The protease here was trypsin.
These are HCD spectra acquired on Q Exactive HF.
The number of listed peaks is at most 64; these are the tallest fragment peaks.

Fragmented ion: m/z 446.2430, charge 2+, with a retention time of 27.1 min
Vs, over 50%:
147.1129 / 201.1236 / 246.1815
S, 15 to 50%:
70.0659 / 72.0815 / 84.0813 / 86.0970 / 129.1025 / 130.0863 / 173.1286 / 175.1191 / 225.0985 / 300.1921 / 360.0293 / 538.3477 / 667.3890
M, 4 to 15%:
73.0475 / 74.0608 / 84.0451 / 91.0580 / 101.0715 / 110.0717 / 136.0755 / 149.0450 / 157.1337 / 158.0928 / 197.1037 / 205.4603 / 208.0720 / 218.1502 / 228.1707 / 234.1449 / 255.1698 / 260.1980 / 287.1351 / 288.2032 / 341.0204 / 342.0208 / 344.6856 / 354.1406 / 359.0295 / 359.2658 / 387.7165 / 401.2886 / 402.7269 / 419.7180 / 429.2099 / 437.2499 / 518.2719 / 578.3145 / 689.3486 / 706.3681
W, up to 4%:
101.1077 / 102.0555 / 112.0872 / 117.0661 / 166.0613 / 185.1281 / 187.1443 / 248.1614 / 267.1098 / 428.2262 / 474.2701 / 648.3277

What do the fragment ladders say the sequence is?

Precursor record: m/z 446.2430 | charge 2+ | neutral mass 890.471 Da.

y-ion series, C-terminus onward, starting at 19.018 (water plus a proton):
y1 175.1191: +156.1013 = R
y2 288.2032: +113.0841 = L/I
y3 401.2886: +113.0854 = L/I
y4 538.3477: +137.0591 = H
y5 667.3890: +129.0413 = E
Beyond the last y ion, up to the whole peptide (MH+): 224.09 = a gap that may be H + S (this step gives no order)

Here is the b series, read from the N-terminus and starting from a proton (1.007):
b2 225.0985: +224.0912 = a gap that may be H + S (this step gives no order)
b3 354.1406: +129.0421 = E

These singly charged ions give only part of the sequence: <gap 224.0912>EHLLR. L is written for L/I.

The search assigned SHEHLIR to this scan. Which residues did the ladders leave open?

SH weighs 224.091, for the gap of 224.0912.
Peptide mass: 890.472 Da (calculated).

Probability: 99%
Peaks accounted for: 84.0451 (Imm-E-H2O), 86.0970 (Imm-L/I), 102.0555 (Imm-E), 110.0717 (Imm-H), 112.0872 (Imm-R-NH3), 158.0928 (y1-NH3), 175.1191 (y1), 197.1037 (a2), 225.0985 (b2), 288.2032 (y2), 354.1406 (b3), 401.2886 (y3), 402.7269 (y6++), 538.3477 (y4), 667.3890 (y5)